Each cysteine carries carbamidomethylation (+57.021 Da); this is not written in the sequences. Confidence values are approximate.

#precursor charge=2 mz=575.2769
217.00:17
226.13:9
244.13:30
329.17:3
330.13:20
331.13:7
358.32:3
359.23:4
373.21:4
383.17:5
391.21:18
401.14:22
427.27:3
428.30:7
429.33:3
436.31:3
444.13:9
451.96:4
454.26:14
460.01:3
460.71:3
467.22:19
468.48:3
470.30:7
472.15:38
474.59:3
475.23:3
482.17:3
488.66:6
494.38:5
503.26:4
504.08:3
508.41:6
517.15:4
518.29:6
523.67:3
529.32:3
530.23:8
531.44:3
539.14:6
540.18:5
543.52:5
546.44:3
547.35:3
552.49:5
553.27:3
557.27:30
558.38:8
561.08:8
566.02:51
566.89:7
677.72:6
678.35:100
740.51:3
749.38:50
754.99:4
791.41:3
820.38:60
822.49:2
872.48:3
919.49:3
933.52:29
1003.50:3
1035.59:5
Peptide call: SEIAAPSSEMK (confidence 0.99)
Elemental formula: C47H80N12O19S | Calculated monoisotopic mass: 1148.5383 Da | Share of listed intensity explained: 62% | Bonds covered: 7 of 10 | From protein: Alkaline phosphatase synthesis transcriptional regulatory protein PhoP (phoP, P13792) | Position in protein: 121-131 | Protein's organism: Bacillus subtilis | Precursor neutral mass: 1148.539 Da
Fragment matches:
y_4 494.38
y_6 678.35
y_7 749.38
y_8 820.38
y_9 933.52
y_9 2+ 467.22
b_2 217.00
b_3 330.13
b_4 401.14
b_5 472.15
b_9 872.48
b_10 1003.50
b_4-H2O 383.17
b_5-H2O 454.26
a_4 373.21
a_5 444.13
p-H2O 2+ 566.02

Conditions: Organism of origin: Bacillus subtilis subsp. subtilis str. 168. Conditions of this sample: strain: 168 trp+; material: cells; extract: trypsin digest; method: LTQ Orbitrap Elite, CID. Protein digestion was performed with trypsin. Fragment ions were generated by CID. Fragments were measured at unit resolution, so match them within 0.5 m/z.